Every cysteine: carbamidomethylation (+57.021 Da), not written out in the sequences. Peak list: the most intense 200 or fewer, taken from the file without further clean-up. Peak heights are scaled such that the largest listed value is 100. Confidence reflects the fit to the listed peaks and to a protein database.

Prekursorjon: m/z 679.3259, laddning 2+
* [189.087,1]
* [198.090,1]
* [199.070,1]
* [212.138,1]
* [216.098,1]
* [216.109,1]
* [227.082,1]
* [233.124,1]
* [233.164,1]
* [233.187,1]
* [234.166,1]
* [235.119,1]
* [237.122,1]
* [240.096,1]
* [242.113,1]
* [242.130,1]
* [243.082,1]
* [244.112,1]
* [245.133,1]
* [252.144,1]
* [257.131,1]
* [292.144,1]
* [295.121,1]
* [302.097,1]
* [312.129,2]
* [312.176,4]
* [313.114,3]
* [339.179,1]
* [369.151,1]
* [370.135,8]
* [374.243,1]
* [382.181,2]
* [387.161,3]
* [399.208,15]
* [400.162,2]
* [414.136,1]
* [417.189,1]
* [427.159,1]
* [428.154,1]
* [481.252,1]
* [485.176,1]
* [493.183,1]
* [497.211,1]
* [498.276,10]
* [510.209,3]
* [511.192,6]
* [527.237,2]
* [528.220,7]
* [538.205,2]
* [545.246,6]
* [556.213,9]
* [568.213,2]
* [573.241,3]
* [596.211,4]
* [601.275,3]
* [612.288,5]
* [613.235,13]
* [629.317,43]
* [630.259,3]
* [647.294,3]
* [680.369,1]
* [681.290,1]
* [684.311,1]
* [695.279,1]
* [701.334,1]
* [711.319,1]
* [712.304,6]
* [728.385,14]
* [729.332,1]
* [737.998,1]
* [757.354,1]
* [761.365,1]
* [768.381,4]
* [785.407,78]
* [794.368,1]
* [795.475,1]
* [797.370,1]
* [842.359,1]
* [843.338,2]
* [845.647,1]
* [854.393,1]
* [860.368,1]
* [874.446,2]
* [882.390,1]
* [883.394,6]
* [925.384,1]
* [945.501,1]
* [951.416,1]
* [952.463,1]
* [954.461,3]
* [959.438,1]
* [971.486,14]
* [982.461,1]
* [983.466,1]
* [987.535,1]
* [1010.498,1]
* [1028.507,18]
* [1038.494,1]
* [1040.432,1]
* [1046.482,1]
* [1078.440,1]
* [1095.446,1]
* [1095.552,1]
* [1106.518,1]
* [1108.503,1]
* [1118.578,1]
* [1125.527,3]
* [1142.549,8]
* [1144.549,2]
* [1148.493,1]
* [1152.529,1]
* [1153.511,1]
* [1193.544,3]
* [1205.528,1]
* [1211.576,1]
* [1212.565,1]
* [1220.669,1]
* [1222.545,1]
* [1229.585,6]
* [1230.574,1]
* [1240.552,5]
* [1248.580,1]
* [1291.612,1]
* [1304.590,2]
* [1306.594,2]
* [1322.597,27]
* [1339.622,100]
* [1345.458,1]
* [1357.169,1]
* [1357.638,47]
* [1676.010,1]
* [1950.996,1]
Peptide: QSNGWGVMVSHR
Estimated confidence: 0.99
Molecular formula: C57H88N20O17S
Mass error: +1.1 ppm
Share of listed intensity explained: 60%
Bonds covered: 10 of 11
Measured neutral mass: 1356.637 Da
Annotation:
198.090  b2-18
199.070  b2-17
216.098  b2
312.129  b3-18
312.176  y2
313.114  b3-17
369.151  b4-18
370.135  b4-17
382.181  y3-17
387.161  b4
399.208  y3
481.252  y4-17
498.276  y4
545.246  a5
556.213  b5-17
573.241  b5
612.288  y5-17
613.235  b6-17
629.317  y5
630.259  b6
701.334  a7
711.319  b7-18
712.304  b7-17
728.385  y6
729.332  b7
768.381  y7-17
785.407  y7
842.359  b8-18
843.338  b8-17
860.368  b8
954.461  y8-17
959.438  b9
971.486  y8
1010.498  y9-18
1028.507  y9
1125.527  y10-17
1142.549  y10
1211.576  y11-18
1229.585  y11
1357.638  precursor

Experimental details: The sample was obtained from Mus musculus. The study examines the role of Lima1 in mouse embryos and pluripotent stem cells, including its control by the naive pluripotency circuit and its function in membrane blebbing and mitochondrial energetics. This proteomics dataset identifies potential Lima1 interactors by proximity-dependent biotinylation followed by enrichment of biotinylated peptides. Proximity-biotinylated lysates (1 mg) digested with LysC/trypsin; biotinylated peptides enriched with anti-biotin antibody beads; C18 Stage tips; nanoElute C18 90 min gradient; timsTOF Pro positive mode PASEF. Sample details: treatment: proximity-dependent biotinylation of Lima1 interactors; extract: anti-biotin antibody enrichment of biotinylated peptides. The digesting enzyme was trypsin. The data come from timsTOF Pro. The software merged each recognised isotope cluster into one peak at charge 1.